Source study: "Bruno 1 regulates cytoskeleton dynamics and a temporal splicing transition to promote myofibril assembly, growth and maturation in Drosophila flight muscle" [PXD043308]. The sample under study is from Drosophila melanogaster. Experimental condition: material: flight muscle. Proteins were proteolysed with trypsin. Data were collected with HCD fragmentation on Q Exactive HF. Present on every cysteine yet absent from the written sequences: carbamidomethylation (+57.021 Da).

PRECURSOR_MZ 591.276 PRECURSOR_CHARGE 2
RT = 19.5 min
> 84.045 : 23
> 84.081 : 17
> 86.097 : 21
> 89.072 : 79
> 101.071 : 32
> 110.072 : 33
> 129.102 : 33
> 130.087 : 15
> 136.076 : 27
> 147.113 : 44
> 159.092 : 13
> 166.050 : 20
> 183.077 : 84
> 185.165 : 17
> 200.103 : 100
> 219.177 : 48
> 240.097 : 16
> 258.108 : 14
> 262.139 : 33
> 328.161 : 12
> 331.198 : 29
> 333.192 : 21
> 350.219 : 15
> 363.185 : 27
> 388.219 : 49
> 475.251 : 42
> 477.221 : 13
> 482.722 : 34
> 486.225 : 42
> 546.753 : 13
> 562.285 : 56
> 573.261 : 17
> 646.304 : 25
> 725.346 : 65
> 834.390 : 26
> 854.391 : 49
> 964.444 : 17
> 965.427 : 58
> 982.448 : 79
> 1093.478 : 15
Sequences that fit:
- AQQEYSSGPSK (confidence 99%)
Modified residues: none; Chemical formula: C49H76N14O20; Calculated mass: 1180.5360 Da; Explained intensity: 67%; Cleavages seen: 8 of 10; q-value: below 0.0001; Taxon: Drosophila melanogaster
Peak labels: [(200.10, "b2"), (183.08, "b2-17"), (982.45, "y9"), (725.35, "y7"), (965.43, "y9-17"), (562.29, "y6"), (854.39, "y8"), (388.22, "y4"), (147.11, "y1"), (475.25, "y5"), (482.72, "y9-18^2"), (129.10, "y1-18"), (101.07, "immonium Q"), (331.20, "y3"), (136.08, "immonium Y"), (84.05, "immonium E-18"), (84.08, "immonium K-17"), (964.44, "y9-18"), (240.10, "int(QE-18)"), (130.09, "y1-17"), (1093.48, "y10-17"), (258.11, "int(QE)"), (546.75, "y10-18^2"), (328.16, "b3")]